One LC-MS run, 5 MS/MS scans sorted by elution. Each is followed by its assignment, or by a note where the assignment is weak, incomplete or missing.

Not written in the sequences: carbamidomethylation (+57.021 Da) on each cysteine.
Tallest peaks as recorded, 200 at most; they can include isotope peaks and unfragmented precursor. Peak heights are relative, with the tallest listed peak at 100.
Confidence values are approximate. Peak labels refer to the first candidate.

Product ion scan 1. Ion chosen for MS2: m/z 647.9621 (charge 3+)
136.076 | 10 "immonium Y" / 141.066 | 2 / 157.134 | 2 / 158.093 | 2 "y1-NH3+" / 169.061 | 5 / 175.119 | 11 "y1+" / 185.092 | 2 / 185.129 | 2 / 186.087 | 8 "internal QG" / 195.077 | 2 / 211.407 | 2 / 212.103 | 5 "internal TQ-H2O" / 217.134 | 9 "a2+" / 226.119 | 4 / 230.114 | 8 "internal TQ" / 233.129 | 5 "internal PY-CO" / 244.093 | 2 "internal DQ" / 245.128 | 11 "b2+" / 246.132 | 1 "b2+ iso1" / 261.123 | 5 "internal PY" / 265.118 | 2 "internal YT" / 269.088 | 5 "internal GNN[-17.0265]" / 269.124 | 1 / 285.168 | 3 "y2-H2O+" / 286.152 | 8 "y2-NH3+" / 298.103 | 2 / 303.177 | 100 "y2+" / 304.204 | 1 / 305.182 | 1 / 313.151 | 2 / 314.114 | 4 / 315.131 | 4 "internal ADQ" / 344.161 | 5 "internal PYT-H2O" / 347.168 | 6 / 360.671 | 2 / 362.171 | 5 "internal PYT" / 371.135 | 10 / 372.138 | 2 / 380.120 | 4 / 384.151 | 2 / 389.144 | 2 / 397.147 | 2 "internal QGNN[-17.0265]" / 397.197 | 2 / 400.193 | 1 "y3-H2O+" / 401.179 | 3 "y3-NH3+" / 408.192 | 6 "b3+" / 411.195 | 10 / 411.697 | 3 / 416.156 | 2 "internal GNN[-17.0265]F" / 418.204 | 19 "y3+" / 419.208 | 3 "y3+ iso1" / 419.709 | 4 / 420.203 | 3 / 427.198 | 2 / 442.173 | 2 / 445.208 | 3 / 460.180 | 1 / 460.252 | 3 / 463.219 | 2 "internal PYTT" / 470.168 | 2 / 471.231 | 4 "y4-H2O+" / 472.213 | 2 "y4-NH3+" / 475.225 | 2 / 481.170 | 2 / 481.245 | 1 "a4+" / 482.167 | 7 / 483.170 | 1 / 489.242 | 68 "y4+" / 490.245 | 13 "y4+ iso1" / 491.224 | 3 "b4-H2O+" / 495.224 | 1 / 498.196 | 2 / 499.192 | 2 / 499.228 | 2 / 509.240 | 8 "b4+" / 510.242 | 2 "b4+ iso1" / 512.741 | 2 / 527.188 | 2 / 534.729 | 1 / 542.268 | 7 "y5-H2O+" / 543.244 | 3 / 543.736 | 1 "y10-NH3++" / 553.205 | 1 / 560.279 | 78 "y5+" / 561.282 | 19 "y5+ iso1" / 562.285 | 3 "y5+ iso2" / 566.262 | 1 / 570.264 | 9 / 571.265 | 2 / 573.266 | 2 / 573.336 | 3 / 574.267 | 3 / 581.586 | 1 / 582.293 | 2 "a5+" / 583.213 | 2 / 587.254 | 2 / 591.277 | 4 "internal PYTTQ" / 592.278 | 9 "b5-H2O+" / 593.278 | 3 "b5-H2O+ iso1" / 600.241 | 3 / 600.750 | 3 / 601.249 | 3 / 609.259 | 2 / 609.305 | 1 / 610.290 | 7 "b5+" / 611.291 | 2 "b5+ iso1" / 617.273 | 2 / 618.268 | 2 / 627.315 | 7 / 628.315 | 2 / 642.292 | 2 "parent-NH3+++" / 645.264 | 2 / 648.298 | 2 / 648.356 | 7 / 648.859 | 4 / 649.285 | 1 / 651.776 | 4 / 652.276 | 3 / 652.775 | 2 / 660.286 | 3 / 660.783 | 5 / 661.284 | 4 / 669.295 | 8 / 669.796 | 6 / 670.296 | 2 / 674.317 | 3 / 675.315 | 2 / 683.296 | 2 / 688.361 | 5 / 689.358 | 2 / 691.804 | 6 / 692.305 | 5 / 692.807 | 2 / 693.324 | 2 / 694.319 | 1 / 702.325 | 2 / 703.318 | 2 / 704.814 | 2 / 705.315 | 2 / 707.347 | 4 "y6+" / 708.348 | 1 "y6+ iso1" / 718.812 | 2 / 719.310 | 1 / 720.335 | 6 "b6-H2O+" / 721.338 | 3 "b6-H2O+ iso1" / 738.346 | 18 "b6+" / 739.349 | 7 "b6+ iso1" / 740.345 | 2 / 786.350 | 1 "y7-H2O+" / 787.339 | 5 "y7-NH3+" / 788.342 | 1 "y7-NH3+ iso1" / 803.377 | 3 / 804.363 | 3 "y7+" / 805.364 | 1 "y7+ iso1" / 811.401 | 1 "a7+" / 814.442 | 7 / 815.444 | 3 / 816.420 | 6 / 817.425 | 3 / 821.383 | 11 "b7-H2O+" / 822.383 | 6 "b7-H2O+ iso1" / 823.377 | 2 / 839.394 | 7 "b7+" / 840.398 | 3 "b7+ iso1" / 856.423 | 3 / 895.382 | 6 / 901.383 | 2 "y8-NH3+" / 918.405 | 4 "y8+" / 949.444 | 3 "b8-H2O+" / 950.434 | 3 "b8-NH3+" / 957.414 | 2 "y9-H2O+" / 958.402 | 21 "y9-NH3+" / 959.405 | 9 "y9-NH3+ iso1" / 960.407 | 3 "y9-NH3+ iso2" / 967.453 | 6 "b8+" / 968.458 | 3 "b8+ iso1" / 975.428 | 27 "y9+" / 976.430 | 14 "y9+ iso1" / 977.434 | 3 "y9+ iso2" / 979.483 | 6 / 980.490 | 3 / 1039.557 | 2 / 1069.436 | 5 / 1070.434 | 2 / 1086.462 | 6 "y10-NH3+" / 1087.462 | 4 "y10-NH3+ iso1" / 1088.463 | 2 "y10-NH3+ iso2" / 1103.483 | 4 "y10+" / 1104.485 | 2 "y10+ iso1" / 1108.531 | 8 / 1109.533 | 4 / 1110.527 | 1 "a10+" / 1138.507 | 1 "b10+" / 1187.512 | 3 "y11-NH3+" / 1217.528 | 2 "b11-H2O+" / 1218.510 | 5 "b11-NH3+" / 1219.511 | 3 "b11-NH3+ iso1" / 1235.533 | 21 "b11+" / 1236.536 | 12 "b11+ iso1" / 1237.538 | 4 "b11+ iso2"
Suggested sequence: FPYTTQTQGNN[-17.0265]FAADQR, probability 0.60; FPYTTQTQGN[-17.0265]NFAADQR, probability 0.15; other, probability 0.25
Localization is not certain.

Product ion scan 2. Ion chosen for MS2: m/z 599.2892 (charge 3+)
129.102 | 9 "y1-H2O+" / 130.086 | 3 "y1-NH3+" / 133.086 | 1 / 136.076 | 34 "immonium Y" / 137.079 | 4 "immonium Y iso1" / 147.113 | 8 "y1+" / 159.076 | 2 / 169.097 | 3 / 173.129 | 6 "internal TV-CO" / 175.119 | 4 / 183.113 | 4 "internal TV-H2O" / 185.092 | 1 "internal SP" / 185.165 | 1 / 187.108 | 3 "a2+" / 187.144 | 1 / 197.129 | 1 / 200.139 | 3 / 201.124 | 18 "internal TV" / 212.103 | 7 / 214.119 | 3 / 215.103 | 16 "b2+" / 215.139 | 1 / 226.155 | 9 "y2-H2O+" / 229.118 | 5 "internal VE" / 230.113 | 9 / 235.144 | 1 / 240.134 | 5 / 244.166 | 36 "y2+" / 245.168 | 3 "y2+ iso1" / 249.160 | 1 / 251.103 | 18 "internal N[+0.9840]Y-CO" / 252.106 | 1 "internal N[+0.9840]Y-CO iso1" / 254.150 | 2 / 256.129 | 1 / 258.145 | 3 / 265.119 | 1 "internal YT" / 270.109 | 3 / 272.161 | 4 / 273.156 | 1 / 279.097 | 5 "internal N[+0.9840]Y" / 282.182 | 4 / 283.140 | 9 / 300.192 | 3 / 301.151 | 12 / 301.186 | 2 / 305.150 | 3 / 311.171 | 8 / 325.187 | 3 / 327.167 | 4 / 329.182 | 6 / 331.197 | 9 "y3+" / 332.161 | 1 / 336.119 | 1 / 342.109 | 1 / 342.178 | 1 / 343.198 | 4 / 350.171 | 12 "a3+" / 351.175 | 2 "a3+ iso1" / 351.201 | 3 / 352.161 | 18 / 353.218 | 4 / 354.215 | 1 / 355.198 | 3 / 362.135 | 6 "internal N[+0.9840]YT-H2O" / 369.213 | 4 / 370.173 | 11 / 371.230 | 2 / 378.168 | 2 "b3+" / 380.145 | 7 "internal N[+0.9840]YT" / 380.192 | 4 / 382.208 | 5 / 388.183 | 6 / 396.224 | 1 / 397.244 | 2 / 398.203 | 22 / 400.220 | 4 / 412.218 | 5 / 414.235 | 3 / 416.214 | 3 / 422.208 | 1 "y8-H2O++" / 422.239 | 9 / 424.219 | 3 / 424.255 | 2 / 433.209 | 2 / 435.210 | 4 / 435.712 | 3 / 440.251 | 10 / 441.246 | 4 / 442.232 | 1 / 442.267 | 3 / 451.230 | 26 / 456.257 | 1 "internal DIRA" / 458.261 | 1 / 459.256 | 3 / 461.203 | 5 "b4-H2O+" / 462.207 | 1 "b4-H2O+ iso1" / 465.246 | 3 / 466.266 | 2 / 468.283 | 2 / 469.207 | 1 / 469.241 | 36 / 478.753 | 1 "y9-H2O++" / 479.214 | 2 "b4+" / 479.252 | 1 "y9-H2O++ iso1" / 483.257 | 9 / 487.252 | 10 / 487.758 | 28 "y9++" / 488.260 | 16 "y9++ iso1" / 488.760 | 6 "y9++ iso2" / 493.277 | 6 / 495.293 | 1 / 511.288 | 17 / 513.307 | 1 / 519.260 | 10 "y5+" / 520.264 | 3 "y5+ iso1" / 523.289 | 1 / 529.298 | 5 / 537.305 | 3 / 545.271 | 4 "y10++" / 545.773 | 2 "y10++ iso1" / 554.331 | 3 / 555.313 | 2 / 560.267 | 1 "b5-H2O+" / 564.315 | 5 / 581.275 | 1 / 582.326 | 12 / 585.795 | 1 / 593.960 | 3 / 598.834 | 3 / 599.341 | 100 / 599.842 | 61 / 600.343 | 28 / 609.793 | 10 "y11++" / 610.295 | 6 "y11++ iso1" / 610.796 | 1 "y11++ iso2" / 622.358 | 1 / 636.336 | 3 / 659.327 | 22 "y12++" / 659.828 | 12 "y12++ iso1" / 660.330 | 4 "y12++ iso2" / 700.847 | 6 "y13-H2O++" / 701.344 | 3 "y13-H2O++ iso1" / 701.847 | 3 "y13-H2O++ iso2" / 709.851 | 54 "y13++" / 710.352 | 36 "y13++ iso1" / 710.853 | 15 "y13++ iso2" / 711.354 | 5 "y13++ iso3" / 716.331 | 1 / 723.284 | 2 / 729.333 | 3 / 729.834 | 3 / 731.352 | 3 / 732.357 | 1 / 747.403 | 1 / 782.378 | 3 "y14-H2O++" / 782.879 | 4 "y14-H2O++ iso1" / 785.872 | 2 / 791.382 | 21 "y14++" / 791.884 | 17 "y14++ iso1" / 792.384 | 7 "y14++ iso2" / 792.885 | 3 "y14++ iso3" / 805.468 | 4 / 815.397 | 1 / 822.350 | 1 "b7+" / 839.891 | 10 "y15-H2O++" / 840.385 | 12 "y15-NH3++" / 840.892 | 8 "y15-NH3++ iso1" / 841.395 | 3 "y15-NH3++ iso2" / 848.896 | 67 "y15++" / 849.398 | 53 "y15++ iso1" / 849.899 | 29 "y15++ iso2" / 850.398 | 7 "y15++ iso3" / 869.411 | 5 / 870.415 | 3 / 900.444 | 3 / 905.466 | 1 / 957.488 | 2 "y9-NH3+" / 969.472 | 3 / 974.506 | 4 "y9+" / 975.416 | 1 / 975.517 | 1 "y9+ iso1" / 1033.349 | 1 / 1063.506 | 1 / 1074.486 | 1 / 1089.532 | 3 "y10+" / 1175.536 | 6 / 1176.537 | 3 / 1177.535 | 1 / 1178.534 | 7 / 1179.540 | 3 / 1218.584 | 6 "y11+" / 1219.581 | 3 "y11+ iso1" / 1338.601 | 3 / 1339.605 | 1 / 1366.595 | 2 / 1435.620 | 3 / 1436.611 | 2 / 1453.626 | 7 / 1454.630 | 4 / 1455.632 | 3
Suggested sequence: VN[+0.9840]YTVEDIRADGMSPK, probability 0.99
Calculated mass: 1794.8458 Da; Stretches of unproven order: I8-D11, G12-M13

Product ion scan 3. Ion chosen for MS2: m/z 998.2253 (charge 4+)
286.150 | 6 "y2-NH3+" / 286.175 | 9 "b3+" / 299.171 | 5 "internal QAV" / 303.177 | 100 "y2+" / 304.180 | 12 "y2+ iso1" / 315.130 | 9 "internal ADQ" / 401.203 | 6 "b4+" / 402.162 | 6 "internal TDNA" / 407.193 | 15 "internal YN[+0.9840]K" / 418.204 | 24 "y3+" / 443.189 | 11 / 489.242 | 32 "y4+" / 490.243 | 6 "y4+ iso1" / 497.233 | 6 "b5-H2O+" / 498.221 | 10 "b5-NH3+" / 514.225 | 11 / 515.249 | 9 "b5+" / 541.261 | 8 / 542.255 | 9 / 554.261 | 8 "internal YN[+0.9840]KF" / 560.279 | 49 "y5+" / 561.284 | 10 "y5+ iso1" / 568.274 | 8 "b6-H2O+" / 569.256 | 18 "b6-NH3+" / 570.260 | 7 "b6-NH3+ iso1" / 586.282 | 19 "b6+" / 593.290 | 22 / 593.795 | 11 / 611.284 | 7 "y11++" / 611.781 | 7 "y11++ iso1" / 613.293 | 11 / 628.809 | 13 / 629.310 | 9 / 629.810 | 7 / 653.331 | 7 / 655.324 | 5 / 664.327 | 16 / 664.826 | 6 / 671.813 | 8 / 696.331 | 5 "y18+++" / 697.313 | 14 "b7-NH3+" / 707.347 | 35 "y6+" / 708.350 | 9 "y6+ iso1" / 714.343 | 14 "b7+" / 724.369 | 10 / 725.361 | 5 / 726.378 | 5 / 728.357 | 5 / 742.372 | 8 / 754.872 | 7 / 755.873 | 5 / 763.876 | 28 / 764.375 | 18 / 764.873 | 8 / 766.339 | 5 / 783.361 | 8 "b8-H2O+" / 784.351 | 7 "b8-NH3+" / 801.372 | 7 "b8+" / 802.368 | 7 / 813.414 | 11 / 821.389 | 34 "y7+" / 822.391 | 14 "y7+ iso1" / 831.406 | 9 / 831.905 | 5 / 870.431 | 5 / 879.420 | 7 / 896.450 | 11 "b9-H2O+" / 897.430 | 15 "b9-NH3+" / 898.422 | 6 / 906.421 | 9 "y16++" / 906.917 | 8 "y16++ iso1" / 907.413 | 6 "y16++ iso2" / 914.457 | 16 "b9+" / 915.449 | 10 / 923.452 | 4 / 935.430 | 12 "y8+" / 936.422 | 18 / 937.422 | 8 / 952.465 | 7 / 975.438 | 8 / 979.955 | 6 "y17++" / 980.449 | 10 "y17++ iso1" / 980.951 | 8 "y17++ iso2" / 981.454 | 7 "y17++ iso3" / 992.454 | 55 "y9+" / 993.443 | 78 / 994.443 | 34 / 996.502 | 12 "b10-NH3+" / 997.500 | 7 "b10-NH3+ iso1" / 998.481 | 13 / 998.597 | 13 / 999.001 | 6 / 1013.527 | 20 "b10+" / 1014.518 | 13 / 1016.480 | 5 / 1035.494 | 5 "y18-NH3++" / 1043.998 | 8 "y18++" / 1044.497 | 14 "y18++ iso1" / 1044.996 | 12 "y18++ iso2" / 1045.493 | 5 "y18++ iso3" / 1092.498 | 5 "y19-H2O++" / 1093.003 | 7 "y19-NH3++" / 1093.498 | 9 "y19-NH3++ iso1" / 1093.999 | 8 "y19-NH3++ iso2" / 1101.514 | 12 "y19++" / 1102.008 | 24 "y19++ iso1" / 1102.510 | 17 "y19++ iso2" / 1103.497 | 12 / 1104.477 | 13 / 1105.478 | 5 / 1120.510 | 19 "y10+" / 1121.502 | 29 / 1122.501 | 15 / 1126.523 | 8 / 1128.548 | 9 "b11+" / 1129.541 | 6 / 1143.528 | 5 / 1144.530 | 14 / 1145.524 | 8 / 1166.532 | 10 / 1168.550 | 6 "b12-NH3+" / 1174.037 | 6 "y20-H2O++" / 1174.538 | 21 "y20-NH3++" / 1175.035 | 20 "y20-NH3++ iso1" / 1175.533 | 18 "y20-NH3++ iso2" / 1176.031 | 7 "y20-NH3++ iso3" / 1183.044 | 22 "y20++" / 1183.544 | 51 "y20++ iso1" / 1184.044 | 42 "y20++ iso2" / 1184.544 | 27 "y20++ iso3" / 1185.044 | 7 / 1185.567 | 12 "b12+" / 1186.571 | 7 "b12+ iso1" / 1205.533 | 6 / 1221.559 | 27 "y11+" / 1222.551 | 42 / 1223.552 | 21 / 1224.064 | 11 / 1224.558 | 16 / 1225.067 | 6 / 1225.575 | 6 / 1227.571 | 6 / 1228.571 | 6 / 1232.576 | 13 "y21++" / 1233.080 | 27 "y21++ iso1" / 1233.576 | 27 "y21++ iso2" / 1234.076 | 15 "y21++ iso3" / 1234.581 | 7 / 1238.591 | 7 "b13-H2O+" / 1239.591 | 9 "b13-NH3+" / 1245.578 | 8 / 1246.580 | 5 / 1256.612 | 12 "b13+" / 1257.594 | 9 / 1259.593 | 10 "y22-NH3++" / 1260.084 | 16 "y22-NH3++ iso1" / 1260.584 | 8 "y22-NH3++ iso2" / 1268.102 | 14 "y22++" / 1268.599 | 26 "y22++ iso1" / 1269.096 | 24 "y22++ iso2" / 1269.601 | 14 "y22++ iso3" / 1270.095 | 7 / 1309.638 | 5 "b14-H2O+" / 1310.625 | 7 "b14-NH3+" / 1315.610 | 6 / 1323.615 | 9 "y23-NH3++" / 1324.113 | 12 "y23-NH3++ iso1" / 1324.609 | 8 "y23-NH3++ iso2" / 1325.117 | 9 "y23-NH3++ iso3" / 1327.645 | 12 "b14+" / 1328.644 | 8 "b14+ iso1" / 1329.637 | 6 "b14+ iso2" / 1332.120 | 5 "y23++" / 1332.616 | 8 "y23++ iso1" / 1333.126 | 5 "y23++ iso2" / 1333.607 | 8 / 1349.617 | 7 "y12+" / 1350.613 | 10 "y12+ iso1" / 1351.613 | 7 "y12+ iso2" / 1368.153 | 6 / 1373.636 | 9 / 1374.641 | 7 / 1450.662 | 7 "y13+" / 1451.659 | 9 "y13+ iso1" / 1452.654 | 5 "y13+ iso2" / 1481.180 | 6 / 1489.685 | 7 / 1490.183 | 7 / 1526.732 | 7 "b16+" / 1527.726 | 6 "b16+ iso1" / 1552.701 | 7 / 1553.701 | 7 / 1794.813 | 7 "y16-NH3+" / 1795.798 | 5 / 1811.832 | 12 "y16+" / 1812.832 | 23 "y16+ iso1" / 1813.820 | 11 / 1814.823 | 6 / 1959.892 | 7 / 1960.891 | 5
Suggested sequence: ALTDNAQSLVN[+0.9840]GAAQAVYN[+0.9840]KFPYTTQTQGNNFAADQR, probability 0.70; ALTDNAQSLVN[+0.9840]GAAQAVYNKFPYTTQTQGN[+0.9840]NFAADQR, probability 0.10; ALTDNAQSLVN[+0.9840]GAAQAVYNKFPYTTQ[+0.9840]TQGNNFAADQR, probability 0.10
Localization is not certain.

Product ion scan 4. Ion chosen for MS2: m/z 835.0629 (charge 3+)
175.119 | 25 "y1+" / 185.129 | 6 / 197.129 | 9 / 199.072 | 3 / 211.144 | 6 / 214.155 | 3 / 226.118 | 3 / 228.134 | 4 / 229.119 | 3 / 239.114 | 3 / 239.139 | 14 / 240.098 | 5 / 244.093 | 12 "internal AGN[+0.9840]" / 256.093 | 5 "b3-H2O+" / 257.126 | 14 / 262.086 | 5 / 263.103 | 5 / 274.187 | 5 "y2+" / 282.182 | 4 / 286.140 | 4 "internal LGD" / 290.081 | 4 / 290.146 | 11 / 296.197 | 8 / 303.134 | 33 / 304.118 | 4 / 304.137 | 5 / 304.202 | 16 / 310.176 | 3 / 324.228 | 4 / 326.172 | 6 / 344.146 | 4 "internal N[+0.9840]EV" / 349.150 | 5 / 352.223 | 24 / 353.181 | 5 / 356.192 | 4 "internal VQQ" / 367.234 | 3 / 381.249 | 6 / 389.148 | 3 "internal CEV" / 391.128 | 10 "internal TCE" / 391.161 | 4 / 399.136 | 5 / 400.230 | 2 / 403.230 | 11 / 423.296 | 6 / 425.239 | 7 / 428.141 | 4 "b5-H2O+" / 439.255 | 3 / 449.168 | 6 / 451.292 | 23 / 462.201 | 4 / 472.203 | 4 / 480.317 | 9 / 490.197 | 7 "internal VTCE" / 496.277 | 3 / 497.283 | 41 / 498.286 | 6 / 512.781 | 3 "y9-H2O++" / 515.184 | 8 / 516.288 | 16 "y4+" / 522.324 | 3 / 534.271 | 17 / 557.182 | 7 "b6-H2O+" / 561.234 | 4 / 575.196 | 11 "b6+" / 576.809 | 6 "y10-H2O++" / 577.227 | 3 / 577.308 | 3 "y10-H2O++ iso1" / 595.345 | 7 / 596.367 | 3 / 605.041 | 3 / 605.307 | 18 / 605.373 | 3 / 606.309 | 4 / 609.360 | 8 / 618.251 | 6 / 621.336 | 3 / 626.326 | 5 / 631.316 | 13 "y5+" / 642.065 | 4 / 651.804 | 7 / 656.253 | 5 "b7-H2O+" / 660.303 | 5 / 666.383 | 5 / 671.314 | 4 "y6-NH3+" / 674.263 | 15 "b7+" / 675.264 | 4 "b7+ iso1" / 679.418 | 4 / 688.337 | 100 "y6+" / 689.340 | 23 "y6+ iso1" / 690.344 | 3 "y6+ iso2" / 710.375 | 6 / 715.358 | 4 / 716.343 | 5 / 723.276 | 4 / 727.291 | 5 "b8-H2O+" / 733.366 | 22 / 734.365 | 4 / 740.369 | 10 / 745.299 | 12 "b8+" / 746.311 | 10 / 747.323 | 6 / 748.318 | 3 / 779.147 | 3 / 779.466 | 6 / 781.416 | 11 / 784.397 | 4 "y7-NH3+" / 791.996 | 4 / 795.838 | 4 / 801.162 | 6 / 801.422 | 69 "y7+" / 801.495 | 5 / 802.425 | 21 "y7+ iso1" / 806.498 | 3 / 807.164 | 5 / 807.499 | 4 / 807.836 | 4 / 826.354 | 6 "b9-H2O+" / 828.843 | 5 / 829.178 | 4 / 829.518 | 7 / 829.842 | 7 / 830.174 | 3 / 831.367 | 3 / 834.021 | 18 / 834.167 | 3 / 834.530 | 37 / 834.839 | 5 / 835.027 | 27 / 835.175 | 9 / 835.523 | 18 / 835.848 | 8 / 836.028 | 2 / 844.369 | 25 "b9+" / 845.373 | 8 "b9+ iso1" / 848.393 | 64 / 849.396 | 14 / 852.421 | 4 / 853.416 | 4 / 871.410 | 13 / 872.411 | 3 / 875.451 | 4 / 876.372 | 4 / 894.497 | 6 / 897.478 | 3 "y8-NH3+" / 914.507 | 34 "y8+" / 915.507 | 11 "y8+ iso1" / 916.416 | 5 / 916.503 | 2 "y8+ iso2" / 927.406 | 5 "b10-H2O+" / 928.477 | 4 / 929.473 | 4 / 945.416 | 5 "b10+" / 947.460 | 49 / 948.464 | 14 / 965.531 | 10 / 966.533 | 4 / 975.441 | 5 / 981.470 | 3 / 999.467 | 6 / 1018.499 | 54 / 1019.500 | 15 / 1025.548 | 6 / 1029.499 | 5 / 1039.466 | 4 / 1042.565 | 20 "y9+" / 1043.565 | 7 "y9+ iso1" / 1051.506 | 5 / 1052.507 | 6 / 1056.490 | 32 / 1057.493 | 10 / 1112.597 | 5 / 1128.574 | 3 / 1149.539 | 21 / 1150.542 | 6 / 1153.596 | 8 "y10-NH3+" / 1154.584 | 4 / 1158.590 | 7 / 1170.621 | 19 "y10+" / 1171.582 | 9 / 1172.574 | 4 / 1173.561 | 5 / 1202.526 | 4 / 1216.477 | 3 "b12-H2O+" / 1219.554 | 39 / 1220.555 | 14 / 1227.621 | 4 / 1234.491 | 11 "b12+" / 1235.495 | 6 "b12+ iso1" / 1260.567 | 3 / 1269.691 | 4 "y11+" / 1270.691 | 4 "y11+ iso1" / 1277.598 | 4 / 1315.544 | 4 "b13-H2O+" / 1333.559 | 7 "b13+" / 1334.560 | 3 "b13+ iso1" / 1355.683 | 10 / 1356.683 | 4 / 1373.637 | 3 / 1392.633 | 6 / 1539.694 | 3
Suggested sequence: N[+0.9840]SAGN[+0.9840]EVAVTCEVQQLLGDNQVR, probability 0.98
Calculated mass: 2502.1656 Da; Stretches of unproven order: N1-E6, C11-E12, N20-Q21

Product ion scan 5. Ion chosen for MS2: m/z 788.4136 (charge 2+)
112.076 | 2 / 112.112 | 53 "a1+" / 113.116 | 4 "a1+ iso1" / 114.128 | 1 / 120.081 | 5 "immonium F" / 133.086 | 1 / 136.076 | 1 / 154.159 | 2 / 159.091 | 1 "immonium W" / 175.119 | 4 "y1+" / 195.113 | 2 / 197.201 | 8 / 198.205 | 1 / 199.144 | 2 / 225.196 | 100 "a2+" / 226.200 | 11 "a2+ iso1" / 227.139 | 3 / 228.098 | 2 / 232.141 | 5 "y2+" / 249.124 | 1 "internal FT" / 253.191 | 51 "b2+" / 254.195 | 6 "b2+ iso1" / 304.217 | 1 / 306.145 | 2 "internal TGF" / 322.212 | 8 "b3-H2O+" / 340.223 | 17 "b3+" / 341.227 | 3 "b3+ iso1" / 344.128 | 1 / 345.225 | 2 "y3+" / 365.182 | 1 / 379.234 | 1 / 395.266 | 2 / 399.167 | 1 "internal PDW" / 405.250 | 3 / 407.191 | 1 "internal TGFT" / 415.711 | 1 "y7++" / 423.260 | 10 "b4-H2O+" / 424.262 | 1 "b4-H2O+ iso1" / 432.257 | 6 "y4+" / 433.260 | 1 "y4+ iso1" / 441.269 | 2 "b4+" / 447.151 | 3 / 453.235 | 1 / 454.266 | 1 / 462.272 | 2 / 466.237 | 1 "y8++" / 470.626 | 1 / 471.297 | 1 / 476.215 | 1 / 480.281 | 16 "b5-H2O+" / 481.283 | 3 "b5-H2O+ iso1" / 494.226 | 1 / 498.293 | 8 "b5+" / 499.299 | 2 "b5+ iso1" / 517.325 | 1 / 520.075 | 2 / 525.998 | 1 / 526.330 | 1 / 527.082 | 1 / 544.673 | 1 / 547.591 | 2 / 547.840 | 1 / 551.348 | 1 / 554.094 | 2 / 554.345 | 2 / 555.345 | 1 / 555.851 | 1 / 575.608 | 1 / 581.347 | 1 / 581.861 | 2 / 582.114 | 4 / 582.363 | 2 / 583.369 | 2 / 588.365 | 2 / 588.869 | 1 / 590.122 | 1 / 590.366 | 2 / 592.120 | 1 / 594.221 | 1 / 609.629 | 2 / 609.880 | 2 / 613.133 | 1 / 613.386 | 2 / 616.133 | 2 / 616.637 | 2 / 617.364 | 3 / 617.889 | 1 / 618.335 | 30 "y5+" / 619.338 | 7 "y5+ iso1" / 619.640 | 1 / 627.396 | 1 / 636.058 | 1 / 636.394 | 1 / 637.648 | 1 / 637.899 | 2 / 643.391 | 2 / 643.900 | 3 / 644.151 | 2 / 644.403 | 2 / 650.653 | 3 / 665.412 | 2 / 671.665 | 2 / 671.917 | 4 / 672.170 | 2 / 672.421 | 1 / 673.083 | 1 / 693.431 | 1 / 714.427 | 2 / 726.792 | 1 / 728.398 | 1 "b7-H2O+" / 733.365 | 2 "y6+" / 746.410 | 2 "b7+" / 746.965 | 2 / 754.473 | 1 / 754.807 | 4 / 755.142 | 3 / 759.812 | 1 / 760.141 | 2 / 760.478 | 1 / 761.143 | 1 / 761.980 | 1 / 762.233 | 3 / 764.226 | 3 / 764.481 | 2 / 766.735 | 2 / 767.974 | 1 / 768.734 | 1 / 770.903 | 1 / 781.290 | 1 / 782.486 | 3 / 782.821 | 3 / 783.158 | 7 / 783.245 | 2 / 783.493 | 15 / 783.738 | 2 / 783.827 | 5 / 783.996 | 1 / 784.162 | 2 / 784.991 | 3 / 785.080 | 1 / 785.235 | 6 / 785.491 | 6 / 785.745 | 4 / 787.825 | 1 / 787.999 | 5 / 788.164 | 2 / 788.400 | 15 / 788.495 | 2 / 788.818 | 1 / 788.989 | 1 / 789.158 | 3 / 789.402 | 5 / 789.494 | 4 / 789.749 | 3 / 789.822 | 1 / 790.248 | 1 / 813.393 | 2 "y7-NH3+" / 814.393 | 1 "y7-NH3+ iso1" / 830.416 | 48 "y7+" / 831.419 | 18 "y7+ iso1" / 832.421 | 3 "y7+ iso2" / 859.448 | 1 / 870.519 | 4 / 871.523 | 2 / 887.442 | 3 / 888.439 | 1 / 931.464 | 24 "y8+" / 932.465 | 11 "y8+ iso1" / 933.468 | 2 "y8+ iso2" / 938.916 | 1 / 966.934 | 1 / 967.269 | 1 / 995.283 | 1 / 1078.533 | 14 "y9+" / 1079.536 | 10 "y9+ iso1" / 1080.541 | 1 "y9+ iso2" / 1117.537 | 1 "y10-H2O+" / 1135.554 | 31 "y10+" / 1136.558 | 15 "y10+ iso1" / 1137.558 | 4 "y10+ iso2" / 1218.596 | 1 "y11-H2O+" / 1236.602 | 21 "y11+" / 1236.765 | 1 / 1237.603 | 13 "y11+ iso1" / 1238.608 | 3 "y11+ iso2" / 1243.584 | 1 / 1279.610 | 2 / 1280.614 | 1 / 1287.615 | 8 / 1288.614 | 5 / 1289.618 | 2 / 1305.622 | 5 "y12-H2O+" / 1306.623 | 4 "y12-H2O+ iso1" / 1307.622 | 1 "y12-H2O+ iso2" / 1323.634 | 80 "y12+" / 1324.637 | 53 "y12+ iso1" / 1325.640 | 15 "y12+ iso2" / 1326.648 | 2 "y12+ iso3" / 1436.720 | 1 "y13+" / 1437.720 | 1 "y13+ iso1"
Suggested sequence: [+26.0157]-ILSTGFTPDWSLGR, probability 0.80; other, probability 0.20

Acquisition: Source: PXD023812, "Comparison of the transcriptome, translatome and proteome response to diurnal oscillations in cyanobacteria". The material is from Synechocystis sp. PCC 6803 substr. GT-I. The study asks why oscillating transcription under day-night cycles does not translate into oscillating protein levels in cyanobacteria. Synechocystis sp. PCC 6803 was grown in a turbidostat photobioreactor under an artificial sinusoidal day-night light regime and sampled at five diurnal time points in duplicate. The runs are the shotgun proteomics layer of a transcriptome, translatome and proteome comparison. Recorded for this sample: strain: PCC 6803 substrain GT-I; material: cells; medium: BG-11; setting: turbidostat photobioreactor, artificial day-night light regime, 7% CO2. Proteins were proteolysed with trypsin. MS/MS on Q Exactive HF, fragmentation by HCD.